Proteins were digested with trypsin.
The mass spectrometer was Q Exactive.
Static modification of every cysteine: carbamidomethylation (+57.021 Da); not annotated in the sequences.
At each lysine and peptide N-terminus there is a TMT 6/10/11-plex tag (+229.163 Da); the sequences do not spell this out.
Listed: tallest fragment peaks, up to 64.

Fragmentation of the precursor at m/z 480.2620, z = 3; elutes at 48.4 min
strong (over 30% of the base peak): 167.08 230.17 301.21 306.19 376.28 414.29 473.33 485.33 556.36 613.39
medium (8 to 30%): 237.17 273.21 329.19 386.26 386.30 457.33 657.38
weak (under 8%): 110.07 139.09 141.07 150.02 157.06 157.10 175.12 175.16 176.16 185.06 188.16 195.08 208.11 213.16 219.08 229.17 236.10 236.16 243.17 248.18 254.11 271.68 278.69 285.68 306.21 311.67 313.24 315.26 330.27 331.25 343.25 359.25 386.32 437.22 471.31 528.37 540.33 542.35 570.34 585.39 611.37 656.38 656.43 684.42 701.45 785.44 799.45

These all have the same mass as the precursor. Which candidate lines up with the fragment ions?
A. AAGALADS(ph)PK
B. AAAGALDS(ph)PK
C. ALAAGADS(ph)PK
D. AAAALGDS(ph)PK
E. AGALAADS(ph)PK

Answer C: ALAAGADS(ph)PK. Counting the matched b and y ions gives 7 for A, 6 for B, 10 for C, 6 for D and 8 for E.

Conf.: 0.99
Peaks accounted for:
y1: 376.28
y2: 473.33
y2++: 237.17
b1: 301.21
b2: 414.29
b3: 485.33
b4: 556.36
b5: 613.39
b6: 684.42
b7: 799.45
y1-NH3: 359.25
y3-H3PO4: 542.35
y3-H3PO4++: 271.68
y4-H3PO4: 657.38
y4-H3PO4++: 329.19
y6-H3PO4: 785.44
a1: 273.21
a2: 386.30
a3: 457.33
a4: 528.37
a5: 585.39
a6: 656.43
whole tag: 230.17